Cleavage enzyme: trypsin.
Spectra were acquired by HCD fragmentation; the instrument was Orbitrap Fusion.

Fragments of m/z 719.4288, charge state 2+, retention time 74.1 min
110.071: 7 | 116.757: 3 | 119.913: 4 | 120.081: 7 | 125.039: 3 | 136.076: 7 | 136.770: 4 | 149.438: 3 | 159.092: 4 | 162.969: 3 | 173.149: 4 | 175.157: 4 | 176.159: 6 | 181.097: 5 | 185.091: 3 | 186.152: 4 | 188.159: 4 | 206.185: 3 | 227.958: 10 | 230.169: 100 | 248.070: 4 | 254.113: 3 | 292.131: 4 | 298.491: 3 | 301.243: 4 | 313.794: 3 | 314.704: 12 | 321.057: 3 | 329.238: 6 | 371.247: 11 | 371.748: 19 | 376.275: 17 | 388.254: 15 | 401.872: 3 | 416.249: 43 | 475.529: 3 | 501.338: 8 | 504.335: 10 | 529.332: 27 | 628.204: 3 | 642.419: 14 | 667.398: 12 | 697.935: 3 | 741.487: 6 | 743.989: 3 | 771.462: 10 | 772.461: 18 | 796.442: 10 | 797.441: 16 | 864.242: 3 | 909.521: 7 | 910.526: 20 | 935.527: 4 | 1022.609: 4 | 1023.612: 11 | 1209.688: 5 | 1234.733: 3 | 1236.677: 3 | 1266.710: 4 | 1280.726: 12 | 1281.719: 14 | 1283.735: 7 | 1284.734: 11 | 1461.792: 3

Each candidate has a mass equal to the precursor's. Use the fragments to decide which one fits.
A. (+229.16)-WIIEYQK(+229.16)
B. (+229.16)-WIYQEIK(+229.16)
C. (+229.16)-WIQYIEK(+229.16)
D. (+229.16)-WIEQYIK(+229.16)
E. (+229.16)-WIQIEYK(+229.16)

A = (+229.16)-WIIEYQK(+229.16). b and y ions with a match: 10 for A, 5 for B, 5 for C, 5 for D and 5 for E.

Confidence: 0.99
Fragment annotation:
intact tag: 230.169
b1: 416.249
b2: 529.332
y1: 376.275
a1: 388.254
b3: 642.419
y3: 667.398
b4: 771.462
y4: 796.442
y2: 504.335
a2: 501.338
y5: 909.521
Y immonium: 136.076
y6: 1022.609
W immonium: 159.092